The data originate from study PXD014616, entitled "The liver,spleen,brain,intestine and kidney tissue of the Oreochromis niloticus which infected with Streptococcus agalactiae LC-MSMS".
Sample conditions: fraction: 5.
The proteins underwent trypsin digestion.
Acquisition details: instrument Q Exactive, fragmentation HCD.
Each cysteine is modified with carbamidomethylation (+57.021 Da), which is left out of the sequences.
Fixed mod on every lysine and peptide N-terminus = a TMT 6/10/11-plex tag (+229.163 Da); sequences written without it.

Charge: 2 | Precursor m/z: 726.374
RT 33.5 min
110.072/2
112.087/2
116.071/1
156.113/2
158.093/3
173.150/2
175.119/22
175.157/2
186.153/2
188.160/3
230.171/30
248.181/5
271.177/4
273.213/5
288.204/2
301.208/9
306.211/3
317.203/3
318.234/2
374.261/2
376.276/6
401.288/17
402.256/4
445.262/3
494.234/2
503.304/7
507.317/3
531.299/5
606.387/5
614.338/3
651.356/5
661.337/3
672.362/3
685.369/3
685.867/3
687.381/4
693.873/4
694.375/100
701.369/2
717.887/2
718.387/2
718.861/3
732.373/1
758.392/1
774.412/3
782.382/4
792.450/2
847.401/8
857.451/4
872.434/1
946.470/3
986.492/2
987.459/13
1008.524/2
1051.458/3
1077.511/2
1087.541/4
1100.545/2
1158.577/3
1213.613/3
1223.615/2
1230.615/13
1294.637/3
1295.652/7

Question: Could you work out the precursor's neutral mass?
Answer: 1450.733 Da [(m/z − 1.00728) × 2].

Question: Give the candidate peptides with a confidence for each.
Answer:
1. ATEM[Oxidation]SGNDILR	high

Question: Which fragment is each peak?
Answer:
- 112.087: R-NH3 immonium
- 158.093: y1-NH3
- 175.119: y1
- 230.171: tag ion
- 271.177: y2-NH3
- 273.213: a1
- 288.204: y2
- 301.208: b1
- 374.261: a2
- 401.288: y3
- 402.256: b2
- 503.304: a3
- 531.299: b3
- 614.338: b4-CH4SO
- 687.381: y6
- 694.375: parent-CH4SO 2+
- 701.369: b5-CH4SO
- 758.392: b6-CH4SO
- 774.412: y7
- 857.451: y8-CH4SO
- 872.434: b7-CH4SO
- 986.492: y9-CH4SO
- 987.459: b8-CH4SO
- 1051.458: b8
- 1087.541: y10-CH4SO
- 1100.545: b9-CH4SO